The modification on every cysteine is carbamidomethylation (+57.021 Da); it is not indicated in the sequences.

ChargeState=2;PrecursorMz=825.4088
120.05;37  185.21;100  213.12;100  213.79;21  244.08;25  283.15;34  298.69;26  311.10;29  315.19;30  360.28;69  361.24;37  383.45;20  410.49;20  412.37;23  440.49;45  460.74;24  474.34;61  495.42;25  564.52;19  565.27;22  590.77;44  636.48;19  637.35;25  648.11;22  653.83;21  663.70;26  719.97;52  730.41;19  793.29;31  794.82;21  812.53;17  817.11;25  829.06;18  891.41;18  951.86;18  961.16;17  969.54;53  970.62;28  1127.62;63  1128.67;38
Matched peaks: 474.34: y6, 637.35: y7, 969.54: y11, 1127.62: y13, 564.52: y13^2, 213.12: b2, 360.28: b3, 185.21: a2, 495.42: a4, 120.05: imm(F), 970.62: y11 iso1, 1128.67: y13 iso1
Likeliest peptide: VLFYGTGGFAYGAGGGR (fairly confident, 90%)
Modified residues: none
Theoretical neutral mass: 1648.7998 Da
Intensity explained: 46%
Cleavages seen: 6 of 16
Neutral mass: 1648.803 Da
Stretches of unproven order: V1-L2, G5-T6, G7-A10, G12-R17

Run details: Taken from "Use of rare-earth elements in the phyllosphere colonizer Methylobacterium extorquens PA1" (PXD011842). Sample: Methylorubrum extorquens PA1. Sample conditions: strain: PA1; material: bacterial cells. Proteins were proteolysed with trypsin. Note that the data were acquired on Orbitrap Fusion with HCD fragmentation. MS2 resolution: low (0.5 m/z tolerance).